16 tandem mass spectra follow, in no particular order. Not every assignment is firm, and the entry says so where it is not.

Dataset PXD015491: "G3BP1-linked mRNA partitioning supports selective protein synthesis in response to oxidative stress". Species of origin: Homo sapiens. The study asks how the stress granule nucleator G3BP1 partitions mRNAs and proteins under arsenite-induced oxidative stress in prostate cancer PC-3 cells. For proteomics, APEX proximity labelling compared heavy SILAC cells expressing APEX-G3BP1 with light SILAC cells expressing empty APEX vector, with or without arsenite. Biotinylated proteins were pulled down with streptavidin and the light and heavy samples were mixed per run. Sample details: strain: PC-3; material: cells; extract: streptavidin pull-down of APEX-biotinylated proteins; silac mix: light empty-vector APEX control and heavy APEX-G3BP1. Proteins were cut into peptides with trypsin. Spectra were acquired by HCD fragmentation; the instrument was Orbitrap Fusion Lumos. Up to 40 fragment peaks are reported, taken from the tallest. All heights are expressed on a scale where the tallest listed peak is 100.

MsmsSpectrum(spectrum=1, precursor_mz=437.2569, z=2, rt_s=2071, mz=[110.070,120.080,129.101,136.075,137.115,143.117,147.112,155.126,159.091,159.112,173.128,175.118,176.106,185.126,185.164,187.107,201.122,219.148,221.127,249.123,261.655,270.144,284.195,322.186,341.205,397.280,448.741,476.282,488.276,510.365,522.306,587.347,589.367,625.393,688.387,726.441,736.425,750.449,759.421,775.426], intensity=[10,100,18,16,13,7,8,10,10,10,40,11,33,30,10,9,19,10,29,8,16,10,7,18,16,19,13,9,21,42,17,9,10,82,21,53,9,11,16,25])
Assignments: 185.126 is y1 +R[Label:13C(6)15N(4)], 284.195 is y2 +V, 397.280 is y3 +L, 510.365 is y4 +I, 625.393 is y5 +D, 726.441 is y6 +T, 249.123 is b2 +FT, 221.127 is a2, 120.080 is imm(F)
Assignment: FTDILVR[Label:13C(6)15N(4)] (99%)

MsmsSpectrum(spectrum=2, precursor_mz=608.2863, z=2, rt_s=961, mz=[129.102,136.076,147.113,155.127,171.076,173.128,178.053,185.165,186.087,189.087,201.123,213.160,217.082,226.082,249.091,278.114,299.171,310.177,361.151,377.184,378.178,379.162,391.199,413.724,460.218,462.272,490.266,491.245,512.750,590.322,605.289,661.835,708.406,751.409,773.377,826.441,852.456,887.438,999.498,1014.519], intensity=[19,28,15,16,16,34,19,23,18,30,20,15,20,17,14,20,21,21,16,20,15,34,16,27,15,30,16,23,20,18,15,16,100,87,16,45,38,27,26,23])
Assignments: 155.127 is y1 +K[Label:13C(6)15N(2)], 751.409 is y6, 852.456 is y7 +T, 999.498 is y8 +M[Oxidation], 217.082 is b2 +SE, 491.245 is y8-H2O 2+, 189.087 is a2
Assignment: SEM[Oxidation]TPEELQK[Label:13C(6)15N(2)] (60%)

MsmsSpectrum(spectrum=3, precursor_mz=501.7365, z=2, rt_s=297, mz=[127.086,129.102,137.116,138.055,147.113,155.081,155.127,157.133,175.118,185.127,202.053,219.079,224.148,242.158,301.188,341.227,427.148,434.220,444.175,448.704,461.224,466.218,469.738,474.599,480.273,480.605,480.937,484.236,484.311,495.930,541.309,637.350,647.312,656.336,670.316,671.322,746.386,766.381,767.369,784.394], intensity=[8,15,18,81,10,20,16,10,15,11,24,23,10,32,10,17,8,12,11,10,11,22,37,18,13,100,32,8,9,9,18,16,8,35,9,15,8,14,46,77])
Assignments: 155.127 is y1 +K[Label:13C(6)15N(2)], 242.158 is y2 +S, 341.227 is y3 +V, 541.309 is y5 +AE, 656.336 is y6 +D, 784.394 is y7 +Q, 466.218 is y8 2+ +M[Oxidation], 219.079 is b2 +AM[Oxidation], 137.116 is y1-H2O, 224.148 is y2-H2O, 766.381 is y7-H2O, 767.369 is y7-NH3, 434.220 is y8-CH4SO 2+, 155.081 is b2-CH4SO, 469.738 is precursor-CH4SO 2+, 444.175 is int QDAE
Assignment: AM[Oxidation]QDAEVSK[Label:13C(6)15N(2)] (99%)

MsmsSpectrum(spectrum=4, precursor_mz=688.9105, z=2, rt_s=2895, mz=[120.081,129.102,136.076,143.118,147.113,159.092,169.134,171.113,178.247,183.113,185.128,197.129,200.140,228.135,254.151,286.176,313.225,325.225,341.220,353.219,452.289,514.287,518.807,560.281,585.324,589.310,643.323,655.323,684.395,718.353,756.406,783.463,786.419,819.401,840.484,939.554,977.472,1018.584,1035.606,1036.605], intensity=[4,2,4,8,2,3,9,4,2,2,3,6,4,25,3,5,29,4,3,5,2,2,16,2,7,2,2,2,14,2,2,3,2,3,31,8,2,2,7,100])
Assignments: 185.128 is y1 +R[Label:13C(6)15N(4)], 286.176 is y2 +T, 514.287 is y4 +VE, 585.324 is y5 +A, 684.395 is y6 +V, 783.463 is y7 +V, 840.484 is y8 +G, 939.554 is y9 +V, 1036.605 is y10 +P, 518.807 is y10 2+, 171.113 is b2 +LG, 228.135 is b3 +G, 341.220 is b4 +I, 143.118 is a2, 200.140 is a3, 313.225 is a4, 169.134 is int PV-CO, 197.129 is int PV, 254.151 is int PVG, 353.219 is int PVGV, 452.289 is int PVGVV
Assignment: LGGIPVGVVAVETR[Label:13C(6)15N(4)] (99%)

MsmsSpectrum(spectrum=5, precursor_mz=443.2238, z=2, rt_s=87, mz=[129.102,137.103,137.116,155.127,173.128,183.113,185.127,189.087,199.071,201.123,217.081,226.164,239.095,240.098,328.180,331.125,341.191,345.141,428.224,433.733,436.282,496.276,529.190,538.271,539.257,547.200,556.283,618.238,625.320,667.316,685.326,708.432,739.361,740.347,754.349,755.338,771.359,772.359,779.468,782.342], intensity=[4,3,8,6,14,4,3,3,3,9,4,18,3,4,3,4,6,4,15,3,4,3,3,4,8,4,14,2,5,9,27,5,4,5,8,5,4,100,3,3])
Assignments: 155.127 is y1 +K[Label:13C(6)15N(2)], 226.164 is y2 +A, 341.191 is y3 +D, 428.224 is y4 +S, 556.283 is y5 +Q, 685.326 is y6 +E, 772.359 is y7 +S, 201.123 is b2 +IS, 137.116 is y1-H2O, 538.271 is y5-H2O, 539.257 is y5-NH3, 667.316 is y6-H2O, 754.349 is y7-H2O, 183.113 is b2-H2O, 173.128 is a2, 189.087 is int SE-CO, 199.071 is int SE-H2O, 217.081 is int SE, 331.125 is int QSD, 345.141 is int SEQ
Assignment: ISEQSDAK[Label:13C(6)15N(2)] (99%)

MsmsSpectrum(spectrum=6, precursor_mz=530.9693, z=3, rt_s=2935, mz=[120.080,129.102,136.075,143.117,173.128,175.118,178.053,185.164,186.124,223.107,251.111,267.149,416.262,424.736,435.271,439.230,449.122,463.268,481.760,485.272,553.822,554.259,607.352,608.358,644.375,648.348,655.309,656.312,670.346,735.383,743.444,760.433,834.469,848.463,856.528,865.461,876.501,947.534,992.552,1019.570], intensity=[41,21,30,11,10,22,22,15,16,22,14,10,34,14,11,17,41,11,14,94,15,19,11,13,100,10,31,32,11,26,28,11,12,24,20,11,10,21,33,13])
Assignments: 175.118 is y1 +R, 416.262 is y3 +QL, 644.375 is y5 +LD, 743.444 is y6 +V, 856.528 is y7 +L, 553.822 is y9 2+ +PH[Oxidation], 760.433 is y13 2+, 485.272 is b5, 735.383 is b7 +PH[Oxidation], 848.463 is b8 +L, 424.736 is b8 2+, 947.534 is b9 +V, 992.552 is y8-NH3, 120.080 is b3-H2O 2+, 186.124 is int GK, 463.268 is int PH[Oxidation]LV
Assignment: AGKLDPH[Oxidation]LVLDQLR (65%) / AGKLDP[Oxidation]HLVLDQLR (10%)

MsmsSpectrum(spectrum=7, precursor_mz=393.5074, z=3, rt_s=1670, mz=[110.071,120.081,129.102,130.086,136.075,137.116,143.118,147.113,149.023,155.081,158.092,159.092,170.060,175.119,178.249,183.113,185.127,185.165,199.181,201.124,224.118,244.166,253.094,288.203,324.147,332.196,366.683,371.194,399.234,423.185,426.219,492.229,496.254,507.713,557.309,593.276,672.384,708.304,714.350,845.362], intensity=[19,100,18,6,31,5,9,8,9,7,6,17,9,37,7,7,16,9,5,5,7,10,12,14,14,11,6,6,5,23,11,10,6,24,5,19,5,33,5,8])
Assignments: 185.127 is y1 +R[Label:13C(6)15N(4)], 332.196 is y2 +F, 492.229 is y3 +C[Carbamidomethyl], 593.276 is y4 +T, 708.304 is y5 +D, 845.362 is y6 +H, 423.185 is y6 2+, 507.713 is y7-NH3 2+, 253.094 is int HD, 324.147 is int WH, 110.071 is imm(H), 120.081 is imm(F), 159.092 is imm(W)
Assignment: FWHDTC[Carbamidomethyl]FR[Label:13C(6)15N(4)] (99%)

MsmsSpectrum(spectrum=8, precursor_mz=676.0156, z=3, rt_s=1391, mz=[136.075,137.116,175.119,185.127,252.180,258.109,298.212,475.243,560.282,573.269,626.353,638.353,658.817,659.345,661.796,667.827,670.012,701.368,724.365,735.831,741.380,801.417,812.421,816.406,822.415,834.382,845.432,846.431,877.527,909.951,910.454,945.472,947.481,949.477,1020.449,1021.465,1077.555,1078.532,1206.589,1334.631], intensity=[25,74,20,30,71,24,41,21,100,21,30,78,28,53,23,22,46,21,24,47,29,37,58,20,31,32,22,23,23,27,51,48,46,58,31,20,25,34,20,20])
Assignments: 185.127 is y1 +R[Label:13C(6)15N(4)], 298.212 is y2 +I, 626.353 is y5 +QAE, 741.380 is y6 +D, 812.421 is y7 +A, 949.477 is y8 +H, 475.243 is y8 2+, 1078.532 is y9 +E, 1206.589 is y10 +Q, 1334.631 is y11 +Q, 667.827 is y11 2+, 724.365 is y12 2+ +I, 845.432 is y14 2+ +EL, 909.951 is y15 2+ +E, 945.472 is y16 2+ +A, 1077.555 is b9, 658.817 is y11-H2O 2+, 670.012 is precursor-H2O 3+, 258.109 is int QE, 910.454 is y15 2+ isotope
Assignment: K[Label:13C(6)15N(2)]AEELIQQEHADQAEIR[Label:13C(6)15N(4)] (99%)

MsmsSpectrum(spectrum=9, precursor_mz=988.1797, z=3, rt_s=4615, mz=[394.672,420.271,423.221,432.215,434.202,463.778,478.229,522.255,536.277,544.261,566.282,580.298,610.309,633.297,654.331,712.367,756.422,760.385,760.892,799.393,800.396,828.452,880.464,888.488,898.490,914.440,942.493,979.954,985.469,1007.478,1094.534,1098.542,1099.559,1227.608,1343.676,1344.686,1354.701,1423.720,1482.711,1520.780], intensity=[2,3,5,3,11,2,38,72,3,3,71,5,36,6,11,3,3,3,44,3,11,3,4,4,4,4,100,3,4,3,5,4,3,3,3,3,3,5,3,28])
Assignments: 800.396 is y6, 914.440 is y7 +N, 985.469 is y8 +A, 1098.542 is y9 +L, 1227.608 is y10 +E, 1423.720 is y12 +PV, 712.367 is y12 2+, 1520.780 is y13 +P, 760.892 is y13 2+, 544.261 is b5, 756.422 is b7 +IV, 898.490 is b9 +AA, 1343.676 is b13, 880.464 is b9-H2O, 423.221 is int PPVE, 1344.686 is b13 isotope
Assignment: EAIETIVAAMSNLVPPVELANPENQFR[Label:13C(6)15N(4)] (90%)

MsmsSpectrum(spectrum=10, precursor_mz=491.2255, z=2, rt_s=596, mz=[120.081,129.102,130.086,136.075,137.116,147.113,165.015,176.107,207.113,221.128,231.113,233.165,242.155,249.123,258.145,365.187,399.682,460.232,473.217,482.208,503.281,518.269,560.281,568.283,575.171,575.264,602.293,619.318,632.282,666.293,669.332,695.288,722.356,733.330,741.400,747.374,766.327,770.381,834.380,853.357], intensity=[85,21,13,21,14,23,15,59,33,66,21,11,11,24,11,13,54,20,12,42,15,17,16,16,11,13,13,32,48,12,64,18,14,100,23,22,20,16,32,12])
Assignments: 460.232 is y4, 575.264 is y5 +D, 632.282 is y6 +G, 733.330 is y7 +T, 834.380 is y8 +T, 249.123 is b2 +FT, 137.116 is y1-H2O, 568.283 is y6-CH4SO, 669.332 is y7-CH4SO, 770.381 is y8-CH4SO, 231.113 is b2-H2O, 221.128 is a2, 120.081 is imm(F)
Assignment: FTTGDAM[Oxidation]SK[Label:13C(6)15N(2)] (99%)

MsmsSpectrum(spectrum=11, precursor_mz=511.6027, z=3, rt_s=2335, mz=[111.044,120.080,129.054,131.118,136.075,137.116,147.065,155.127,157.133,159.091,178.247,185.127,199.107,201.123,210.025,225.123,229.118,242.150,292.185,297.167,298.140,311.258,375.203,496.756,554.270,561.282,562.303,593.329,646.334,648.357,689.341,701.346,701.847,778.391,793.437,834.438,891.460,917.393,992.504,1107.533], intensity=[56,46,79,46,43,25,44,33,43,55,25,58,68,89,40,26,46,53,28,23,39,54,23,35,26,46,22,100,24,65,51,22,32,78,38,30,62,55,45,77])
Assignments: 155.127 is y1 +K[Label:13C(6)15N(2)], 292.185 is y2 +H, 648.357 is y5 +NEL, 834.438 is y6 +W, 891.460 is y7 +G, 992.504 is y8 +T, 496.756 is y8 2+, 1107.533 is y9 +D, 554.270 is y9 2+, 646.334 is y11 2+ +AL, 242.150 is b2 +LQ, 137.116 is y1-H2O, 701.847 is y12-NH3 2+, 225.123 is b2-NH3, 159.091 is imm(W)
Assignment: LQALDTGWNELHK[Label:13C(6)15N(2)] (99%)

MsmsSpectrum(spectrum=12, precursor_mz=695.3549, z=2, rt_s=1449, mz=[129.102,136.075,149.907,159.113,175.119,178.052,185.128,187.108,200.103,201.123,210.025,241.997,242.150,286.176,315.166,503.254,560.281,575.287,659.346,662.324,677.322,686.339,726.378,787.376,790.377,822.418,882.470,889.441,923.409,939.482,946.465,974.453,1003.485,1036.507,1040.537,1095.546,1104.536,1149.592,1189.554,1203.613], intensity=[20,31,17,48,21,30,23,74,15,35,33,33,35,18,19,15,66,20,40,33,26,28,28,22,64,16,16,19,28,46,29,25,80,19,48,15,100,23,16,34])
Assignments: 185.128 is y1 +R[Label:13C(6)15N(4)], 575.287 is y5, 662.324 is y6 +S, 790.377 is y7 +Q, 889.441 is y8 +V, 946.465 is y9 +G, 1003.485 is y10 +G, 1104.536 is y11 +T, 1203.613 is y12 +V, 187.108 is b2 +SV, 286.176 is b3 +V, 726.378 is y7-CH4SO, 882.470 is y9-CH4SO, 1040.537 is y11-CH4SO, 159.113 is a2, 686.339 is precursor-H2O 2+, 201.123 is int VT, 315.166 is int VQS
Assignment: SVVTGGVQSVM[Oxidation]GSR[Label:13C(6)15N(4)] (99%)

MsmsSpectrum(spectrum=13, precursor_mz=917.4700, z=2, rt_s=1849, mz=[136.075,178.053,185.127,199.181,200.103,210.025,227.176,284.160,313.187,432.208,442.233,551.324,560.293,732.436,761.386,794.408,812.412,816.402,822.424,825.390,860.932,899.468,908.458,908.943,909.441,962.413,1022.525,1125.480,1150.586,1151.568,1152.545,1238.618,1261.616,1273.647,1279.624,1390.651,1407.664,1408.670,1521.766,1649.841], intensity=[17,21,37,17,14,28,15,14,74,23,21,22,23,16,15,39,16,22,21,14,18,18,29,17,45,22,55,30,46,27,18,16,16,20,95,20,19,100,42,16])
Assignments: 551.324 is y4, 794.408 is y6 +NE, 909.441 is y7 +D, 1022.525 is y8 +L, 1150.586 is y9 +Q, 1279.624 is y10 +E, 1408.670 is y11 +E, 1521.766 is y12 +L, 761.386 is y12 2+, 860.932 is y14 2+ +AQ, 185.127 is b2 +IA, 313.187 is b3 +Q, 812.412 is b7, 1649.841 is b14, 1261.616 is y10-H2O, 1390.651 is y11-H2O, 816.402 is b14-H2O 2+, 908.458 is precursor-H2O 2+, 908.943 is precursor-NH3 2+, 200.103 is int AQ, 442.233 is int AQLE
Assignment: IAQLEEQLDNETK[Label:13C(6)15N(2)]ER[Label:13C(6)15N(4)] (99%)

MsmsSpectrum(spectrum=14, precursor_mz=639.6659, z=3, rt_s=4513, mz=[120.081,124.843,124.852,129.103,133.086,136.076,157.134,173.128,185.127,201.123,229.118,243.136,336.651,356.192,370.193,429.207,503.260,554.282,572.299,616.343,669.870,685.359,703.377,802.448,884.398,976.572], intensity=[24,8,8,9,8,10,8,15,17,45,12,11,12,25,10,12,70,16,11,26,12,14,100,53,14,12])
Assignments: 185.127 is y1 +R[Label:13C(6)15N(4)], 356.192 is y3 +GN, 503.260 is y4 +F, 616.343 is y5 +I, 703.377 is y6 +S, 802.448 is y7 +V, 572.299 is b5, 685.359 is y6-H2O, 554.282 is b5-H2O, 173.128 is int SL-CO, 201.123 is int SL, 229.118 is int DL, 120.081 is imm(F)
Assignment: ETDLLLDDSLVSIFGNR[Label:13C(6)15N(4)] (90%)

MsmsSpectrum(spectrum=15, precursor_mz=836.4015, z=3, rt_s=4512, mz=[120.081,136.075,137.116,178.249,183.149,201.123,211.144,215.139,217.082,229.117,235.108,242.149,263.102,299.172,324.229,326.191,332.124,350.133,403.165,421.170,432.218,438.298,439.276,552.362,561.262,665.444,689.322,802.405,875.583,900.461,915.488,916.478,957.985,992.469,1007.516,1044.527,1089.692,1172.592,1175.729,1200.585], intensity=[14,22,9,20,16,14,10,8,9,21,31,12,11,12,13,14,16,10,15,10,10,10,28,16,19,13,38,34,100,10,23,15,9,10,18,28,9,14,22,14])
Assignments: 432.218 is y3 +E[Methyl]NR, 561.262 is y4 +E, 689.322 is y5 +Q, 802.405 is y6 +L, 915.488 is y7 +L, 1044.527 is y8 +E, 1172.592 is y9 +Q, 263.102 is b2 +DF, 350.133 is b3 +S, 421.170 is b4 +A, 332.124 is b3-H2O, 403.165 is b4-H2O, 235.108 is a2, 120.081 is imm(F)
Assignment: DFSALESQLQDTQELLQEE[Methyl]NR (80%)

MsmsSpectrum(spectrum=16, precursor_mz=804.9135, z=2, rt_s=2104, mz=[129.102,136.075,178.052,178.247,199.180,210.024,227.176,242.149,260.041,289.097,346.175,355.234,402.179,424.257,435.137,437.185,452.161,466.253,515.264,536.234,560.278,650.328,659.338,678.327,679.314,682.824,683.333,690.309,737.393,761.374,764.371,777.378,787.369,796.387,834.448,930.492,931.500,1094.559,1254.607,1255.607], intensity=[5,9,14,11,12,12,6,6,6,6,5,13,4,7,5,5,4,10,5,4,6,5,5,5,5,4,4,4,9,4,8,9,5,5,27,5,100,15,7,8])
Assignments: 737.393 is y7, 834.448 is y8 +P, 931.500 is y9 +P, 466.253 is y9 2+, 1094.559 is y10 +Y, 1254.607 is y11 +C[Carbamidomethyl], 227.176 is b2 +LL, 355.234 is b3 +Q, 515.264 is b4 +C[Carbamidomethyl], 678.327 is b5 +Y, 682.824 is y12-H2O 2+, 199.180 is a2, 242.149 is int LQ, 289.097 is int QC[Carbamidomethyl], 402.179 is int LQC[Carbamidomethyl], 452.161 is int QC[Carbamidomethyl]Y, 536.234 is int PPPED, 136.075 is imm(Y), 1255.607 is y11 isotope
Assignment: LLQC[Carbamidomethyl]YPPPEDAAVK[Label:13C(6)15N(2)] (90%)